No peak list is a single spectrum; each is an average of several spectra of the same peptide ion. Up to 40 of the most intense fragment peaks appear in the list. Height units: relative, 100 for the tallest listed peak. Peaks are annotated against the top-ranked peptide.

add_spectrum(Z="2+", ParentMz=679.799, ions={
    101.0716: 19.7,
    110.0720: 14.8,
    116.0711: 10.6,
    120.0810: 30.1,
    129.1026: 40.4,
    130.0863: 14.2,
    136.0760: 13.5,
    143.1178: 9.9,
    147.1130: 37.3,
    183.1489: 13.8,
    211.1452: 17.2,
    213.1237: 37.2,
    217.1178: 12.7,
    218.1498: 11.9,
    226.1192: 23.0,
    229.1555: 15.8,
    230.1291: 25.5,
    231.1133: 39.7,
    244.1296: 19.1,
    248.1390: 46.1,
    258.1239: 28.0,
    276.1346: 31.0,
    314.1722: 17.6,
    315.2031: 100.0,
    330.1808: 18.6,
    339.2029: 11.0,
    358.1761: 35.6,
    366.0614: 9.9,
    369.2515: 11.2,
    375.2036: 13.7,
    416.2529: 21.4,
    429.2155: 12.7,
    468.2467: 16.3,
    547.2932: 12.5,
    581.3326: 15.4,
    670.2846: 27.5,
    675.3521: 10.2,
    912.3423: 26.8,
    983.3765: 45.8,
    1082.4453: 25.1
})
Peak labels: y1 at 147.1130 | y2 at 218.1498 | y3 at 315.2031 | y4 at 416.2529 | b2 at 276.1346 | b3 at 375.2036 | y1-H2O at 129.1026 | y1-NH3 at 130.0863 | b2-H2O at 258.1239 | b3-NH3 at 358.1761 | b4-NH3 at 429.2155 | a1 at 101.0716 | a2 at 248.1390 | imm. F at 120.0810
Sequences that fit:
1. QFVAC[Cysteinyl]QM[Oxidation]TPAK	99%
Formula: C56H91N15O18S3
Theoretical neutral mass: 1357.5829 Da
Matched intensity: 47%
From protein: DNA topoisomerase 1 (topA, P06612)
Location: 397-407

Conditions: Sample organism: Escherichia coli. Peptides were fragmented with HCD.